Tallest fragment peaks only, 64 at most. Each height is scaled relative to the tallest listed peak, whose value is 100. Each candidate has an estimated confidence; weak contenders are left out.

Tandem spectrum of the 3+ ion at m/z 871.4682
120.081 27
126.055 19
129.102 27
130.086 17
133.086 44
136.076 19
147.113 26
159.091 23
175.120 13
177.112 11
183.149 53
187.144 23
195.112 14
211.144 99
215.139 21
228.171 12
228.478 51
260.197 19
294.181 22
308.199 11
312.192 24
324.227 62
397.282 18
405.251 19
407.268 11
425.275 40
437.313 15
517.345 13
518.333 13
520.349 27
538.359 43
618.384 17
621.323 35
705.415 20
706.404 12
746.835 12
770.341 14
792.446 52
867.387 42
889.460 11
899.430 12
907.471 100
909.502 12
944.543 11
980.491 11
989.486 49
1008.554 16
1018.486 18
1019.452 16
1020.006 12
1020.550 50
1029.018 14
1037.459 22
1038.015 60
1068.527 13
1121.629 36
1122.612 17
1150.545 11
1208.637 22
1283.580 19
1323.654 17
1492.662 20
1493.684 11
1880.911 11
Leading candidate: LTPLLPPPLTDMDSTLDSSTGSLLK
Estimated confidence: 0.90
PTMs: none
Chemical formula: C115H194N26O40S
Bond coverage: 16 of 24
Protein: Inner nuclear membrane protein Man1 (LEMD3, Q9Y2U8)
Location: 364-388
Neutral mass: 2611.383 Da
Peak assignments: 129.102 (y1-H2O+), 130.086 (y1-NH3+), 147.113 (y1+), 183.149 (int. PL-CO), 187.144 (y3++), 195.112 (int. PP), 211.144 (int. PL), 215.139 (b2+), 260.197 (y2+), 294.181 (b3-H2O+), 312.192 (b3+), 324.227 (int. PLL), 397.282 (a4+), 405.251 (int. LPPP), 407.268 (b4-H2O+), 425.275 (b4+), 518.333 (int. PLLPP), 520.349 (b5-H2O+), 538.359 (b5+), 618.384 (y6+), 621.323 (int. PPPLTD), 705.415 (y7+), 792.446 (y8+), 889.460 (y9-H2O+), 907.471 (y9+), 989.486 (y19++), 1020.550 (y10+), 1038.015 (y20++), 1208.637 (y12+), 1323.654 (y13+), 1880.911 (y18+)

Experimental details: Species of origin: Homo sapiens. Proteins were cut into peptides with trypsin. Setup: Orbitrap Exploris 480, HCD.